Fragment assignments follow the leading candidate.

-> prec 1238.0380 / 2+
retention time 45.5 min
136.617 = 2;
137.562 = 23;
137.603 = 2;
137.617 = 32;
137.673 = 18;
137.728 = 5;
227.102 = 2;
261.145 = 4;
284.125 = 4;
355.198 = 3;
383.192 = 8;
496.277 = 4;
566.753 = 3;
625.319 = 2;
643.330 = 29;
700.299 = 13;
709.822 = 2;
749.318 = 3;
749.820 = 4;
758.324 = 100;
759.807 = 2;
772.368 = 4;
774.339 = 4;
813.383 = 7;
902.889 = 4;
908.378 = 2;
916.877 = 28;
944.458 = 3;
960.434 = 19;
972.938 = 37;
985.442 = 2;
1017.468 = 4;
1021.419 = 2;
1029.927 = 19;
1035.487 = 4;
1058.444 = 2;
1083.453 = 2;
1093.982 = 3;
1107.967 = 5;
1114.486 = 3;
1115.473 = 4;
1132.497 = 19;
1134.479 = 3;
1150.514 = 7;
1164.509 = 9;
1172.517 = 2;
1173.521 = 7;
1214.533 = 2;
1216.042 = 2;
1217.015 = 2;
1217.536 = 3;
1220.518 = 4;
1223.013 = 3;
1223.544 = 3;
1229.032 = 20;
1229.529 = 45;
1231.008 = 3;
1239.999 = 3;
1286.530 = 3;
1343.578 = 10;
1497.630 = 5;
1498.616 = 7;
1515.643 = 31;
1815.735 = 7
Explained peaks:
y2 +IE	261.145
y6	643.330
y7 +E	772.368
y9 +GM	960.434
y11 +PD	1172.517
y12 +G	1229.529
y13 +N	1343.578
y18++	972.938
y22++	1173.521
b7	774.339
b9 +SR	1017.468
b10 +D	1132.497
b14	1515.643
b14++	758.324
b17++ +GME	916.877
b19++ +PE	1029.927
b20++ +G	1058.444
b21++ +V	1107.967
b22++ +I	1164.509
y6-H2O	625.319
b10-H2O	1114.486
b10-NH3	1115.473
b12-NH3	1286.530
b14-H2O	1497.630
b14-NH3	1498.616
b14-H2O++	749.318
b14-NH3++	749.820
b17-NH3	1815.735
b19-NH3++	1021.419
precursor-H2O++	1229.032
int EP	227.102
int PEG	284.125
int PEGV	383.192
int PEGVI	496.277
Assignment: [Acetyl]-SASQDSRSRDNGPDGMEPEGVIE 99%
Molecular formula: C97H155N31O43S | Theoretical neutral mass: 2474.0616 Da | Precursor mass error: -0.1 ppm | Intensity explained: 73% | Cleavages seen: 14 of 22 | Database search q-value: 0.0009 | Protein match: Eukaryotic initiation factor 4A-I (EIF4A1, P60842) | Protein positions: 2-24 | Organism: Homo sapiens | Measured neutral mass: 2474.061 Da | Stretches of unproven order: A2-D5, S6-R7, S8-R9, P13-D14, G15-M16, P18-E19

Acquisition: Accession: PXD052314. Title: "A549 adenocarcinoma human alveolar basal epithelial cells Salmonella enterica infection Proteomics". Species listed for the study: Escherichia coli and Homo sapiens. Sample conditions: strain: A549; material: cells. Digestion enzyme: none used. Mass spectrometer Orbitrap Exploris 480, fragmentation HCD.